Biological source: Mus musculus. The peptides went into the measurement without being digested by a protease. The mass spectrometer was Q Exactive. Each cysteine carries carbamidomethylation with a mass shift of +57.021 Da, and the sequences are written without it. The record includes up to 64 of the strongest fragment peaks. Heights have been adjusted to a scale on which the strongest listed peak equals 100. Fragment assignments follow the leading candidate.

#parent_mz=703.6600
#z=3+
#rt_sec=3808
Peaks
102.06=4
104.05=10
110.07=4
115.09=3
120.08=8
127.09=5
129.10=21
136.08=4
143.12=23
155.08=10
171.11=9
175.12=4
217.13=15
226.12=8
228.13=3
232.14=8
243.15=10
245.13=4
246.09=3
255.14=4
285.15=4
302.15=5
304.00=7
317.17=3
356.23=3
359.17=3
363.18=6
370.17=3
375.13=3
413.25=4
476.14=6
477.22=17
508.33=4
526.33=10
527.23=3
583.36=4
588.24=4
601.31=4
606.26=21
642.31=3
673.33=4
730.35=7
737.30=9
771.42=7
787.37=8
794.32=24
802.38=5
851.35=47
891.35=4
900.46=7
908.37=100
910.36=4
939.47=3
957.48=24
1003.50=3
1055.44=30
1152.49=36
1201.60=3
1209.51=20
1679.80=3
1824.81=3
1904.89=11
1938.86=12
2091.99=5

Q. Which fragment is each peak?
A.
y1 +R: 175.12
y2 +G: 232.14
y3 +M: 363.18
y4 +N: 477.22
y5 +E: 606.26
y6 +M: 737.30
y7 +G: 794.32
y8 +G: 851.35
y9 +G: 908.37
y10 +F: 1055.44
y11 +P: 1152.49
y12 +G: 1209.51
y18: 1824.81
y19 +N: 1938.86
b2 +GI: 171.11
b3 +N: 285.15
b4 +K: 413.25
b5 +I: 526.33
b6 +G: 583.36
b8 +GM: 771.42
b9 +E: 900.46
b10 +G: 957.48
b12 +PF: 1201.60
y9-NH3: 891.35
b5-H2O: 508.33
b10-H2O: 939.47
a2: 143.12
int. GP-CO: 127.09
int. GP: 155.08
int. PF-CO: 217.13
int. IN: 228.13
int. NK: 243.15
int. PF: 245.13
int. NM: 246.09
int. GPF: 302.15
int. INK: 356.23
int. IGGM: 359.17
int. MEN: 375.13
imm. E: 102.06
imm. M: 104.05
imm. F: 120.08

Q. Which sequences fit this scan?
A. GINKIGGMEGPFGGGMENMGR - 0.99